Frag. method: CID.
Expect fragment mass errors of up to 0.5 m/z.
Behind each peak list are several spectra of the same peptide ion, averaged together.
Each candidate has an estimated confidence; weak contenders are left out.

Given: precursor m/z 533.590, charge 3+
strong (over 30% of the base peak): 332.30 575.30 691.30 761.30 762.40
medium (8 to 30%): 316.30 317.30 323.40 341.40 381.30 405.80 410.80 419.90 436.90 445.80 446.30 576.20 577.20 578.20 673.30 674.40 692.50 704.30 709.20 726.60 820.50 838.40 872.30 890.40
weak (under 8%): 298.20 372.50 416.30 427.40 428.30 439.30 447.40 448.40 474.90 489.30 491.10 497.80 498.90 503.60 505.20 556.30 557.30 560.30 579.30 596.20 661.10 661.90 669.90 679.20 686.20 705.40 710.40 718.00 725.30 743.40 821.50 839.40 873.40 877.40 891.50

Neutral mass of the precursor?
1597.748 Da; that is (m/z − 1.00728) times 3.

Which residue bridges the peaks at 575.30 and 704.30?
The match is glutamate (E): gap 129.00, residue mass 129.04.

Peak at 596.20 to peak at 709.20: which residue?
The interval measures 113.00 and matches leucine or isoleucine (L/I), residue mass 113.08.

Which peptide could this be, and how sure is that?
EIHESIEGEEEGLK, probability 99%

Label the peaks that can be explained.
317.30 is y3+, 381.30 is y7++, 410.80 is b7-H2O++, 419.90 is b7++, 445.80 is y8++, 446.30 is y4+, 447.40 is y4+ isotope, 557.30 is y5-H2O+, 575.30 is y5+, 576.20 is y5+ isotope, 578.20 is b5-H2O+, 579.30 is b5-H2O+ isotope, 596.20 is b5+, 691.30 is b6-H2O+, 704.30 is y6+, 705.40 is y6+ isotope, 709.20 is b6+, 761.30 is y7+, 762.40 is y7+ isotope, 838.40 is b7+, 839.40 is b7+ isotope, 877.40 is b8-H2O+, 890.40 is y8+, 891.50 is y8+ isotope